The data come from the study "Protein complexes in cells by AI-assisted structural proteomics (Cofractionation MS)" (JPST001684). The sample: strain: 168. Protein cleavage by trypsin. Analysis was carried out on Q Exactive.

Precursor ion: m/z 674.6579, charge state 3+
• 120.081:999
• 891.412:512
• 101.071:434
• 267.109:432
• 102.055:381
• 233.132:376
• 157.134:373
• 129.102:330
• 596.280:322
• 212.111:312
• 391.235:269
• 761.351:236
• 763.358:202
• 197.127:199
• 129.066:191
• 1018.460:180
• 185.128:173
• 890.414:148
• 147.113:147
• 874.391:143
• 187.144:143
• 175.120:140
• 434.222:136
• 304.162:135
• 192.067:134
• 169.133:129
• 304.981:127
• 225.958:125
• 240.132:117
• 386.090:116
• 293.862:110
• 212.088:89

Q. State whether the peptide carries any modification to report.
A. No, none.

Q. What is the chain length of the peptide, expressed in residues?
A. It has 17 residues.

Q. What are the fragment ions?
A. 147.113 is y1 +K; 434.222 is y4 +SEA; 763.358 is y7 +NSQ; 891.412 is y8 +Q; 267.109 is b2 +EH; 761.351 is b6; 890.414 is b7 +E; 1018.460 is b8 +Q; 129.102 is y1-H2O; 874.391 is y8-NH3; 596.280 is b5-H2O; 102.055 is a1; 101.071 is Q immonium; 120.081 is F immonium

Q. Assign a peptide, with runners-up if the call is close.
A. {"EHLSFFEQLQNSQSEAK": 0.99}

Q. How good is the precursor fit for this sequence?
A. The mass error is +1.4 ppm, as the calculated m/z is 674.6570.

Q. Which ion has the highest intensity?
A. Peak at m/z 120.081, assigned F immonium: the immonium ion of phenylalanine.

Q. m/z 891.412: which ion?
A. Ion: y8. m/z: 891.412. Corresponds to the last 8 residues (QNSQSEAK), charge 1+.